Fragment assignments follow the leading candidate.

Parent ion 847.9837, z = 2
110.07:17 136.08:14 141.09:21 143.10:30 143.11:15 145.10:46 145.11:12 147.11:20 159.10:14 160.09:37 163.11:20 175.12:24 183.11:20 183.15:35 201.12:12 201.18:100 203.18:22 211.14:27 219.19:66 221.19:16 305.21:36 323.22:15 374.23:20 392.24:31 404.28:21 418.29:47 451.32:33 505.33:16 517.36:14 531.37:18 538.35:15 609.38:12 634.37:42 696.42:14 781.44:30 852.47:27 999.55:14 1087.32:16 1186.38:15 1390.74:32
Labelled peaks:
- y1, 451.32
- y2, 538.35
- y3, 609.38
- y4, 696.42
- b1, 392.24
- b2, 505.33
- b3, 634.37
- b4, 781.44
- b5, 852.47
- b6, 999.55
Candidate: [iTRAQ8plex]-SLEFAFSASK[iTRAQ8plex]
Est. probability: 99%
Modifications: an iTRAQ 8-plex tag on the N-terminus and an iTRAQ 8-plex tag on K10; Calculated monoisotopic mass: 1693.9500 Da; Share of listed intensity explained: 23%; Bonds covered: 9 of 9; Peptide ends: one end was not made by the enzyme

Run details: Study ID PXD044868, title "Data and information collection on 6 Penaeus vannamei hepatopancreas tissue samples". Source organism: Penaeus vannamei. Proteins were proteolysed with trypsin. The instrument used was Q Exactive HF.